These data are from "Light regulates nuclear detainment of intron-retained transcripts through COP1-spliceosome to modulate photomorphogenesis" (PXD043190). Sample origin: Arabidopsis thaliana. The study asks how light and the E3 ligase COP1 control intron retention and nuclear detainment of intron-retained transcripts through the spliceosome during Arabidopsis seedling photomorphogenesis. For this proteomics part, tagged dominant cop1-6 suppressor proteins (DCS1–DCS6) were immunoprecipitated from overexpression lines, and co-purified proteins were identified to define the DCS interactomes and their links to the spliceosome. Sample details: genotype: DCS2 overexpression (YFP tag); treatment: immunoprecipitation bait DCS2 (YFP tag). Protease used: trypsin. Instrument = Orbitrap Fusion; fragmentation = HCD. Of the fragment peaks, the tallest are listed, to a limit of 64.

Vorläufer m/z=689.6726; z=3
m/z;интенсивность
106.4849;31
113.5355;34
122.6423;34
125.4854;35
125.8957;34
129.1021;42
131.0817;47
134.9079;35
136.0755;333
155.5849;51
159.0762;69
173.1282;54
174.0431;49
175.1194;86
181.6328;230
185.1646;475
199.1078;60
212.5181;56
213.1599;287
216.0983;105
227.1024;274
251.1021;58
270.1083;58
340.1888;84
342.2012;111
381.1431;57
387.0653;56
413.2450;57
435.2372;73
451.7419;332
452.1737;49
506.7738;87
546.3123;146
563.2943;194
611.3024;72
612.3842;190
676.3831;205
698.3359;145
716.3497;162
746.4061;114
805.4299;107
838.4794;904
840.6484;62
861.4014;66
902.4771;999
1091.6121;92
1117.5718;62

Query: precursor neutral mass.
By the relation M = (m/z − 1.00728) × 3, M is 2065.996 Da.

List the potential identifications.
{"LVEASESYASQPEIQLM(ox)R": "99%"}

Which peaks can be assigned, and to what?
internal AS-CO 131.0817
Imm-Y 136.0755
internal AS 159.0762
y_1 175.1194
a_2 185.1646
internal PE-CO 199.1078
b_2 213.1599
internal SQ 216.0983
internal PE 227.1024
internal SY 251.1021
internal PEI 340.1888
b_3 342.2012
b_4 413.2450
y_3 435.2372
y_7 2+ 451.7419
y_8-H2O 2+ 506.7738
y_4 563.2943
b_6-H2O 611.3024
y_5-CH4SO 612.3842
y_5 676.3831
b_7-H2O 698.3359
b_7 716.3497
y_6 805.4299
y_7-CH4SO 838.4794
b_8-H2O 861.4014
y_7 902.4771
y_9 1117.5718

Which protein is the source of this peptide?
(thale cress) hypothetical protein (AXX17_At1g24360, A0A178WND7), residues 165 to 182 (not unique: other genes encoding it, 3).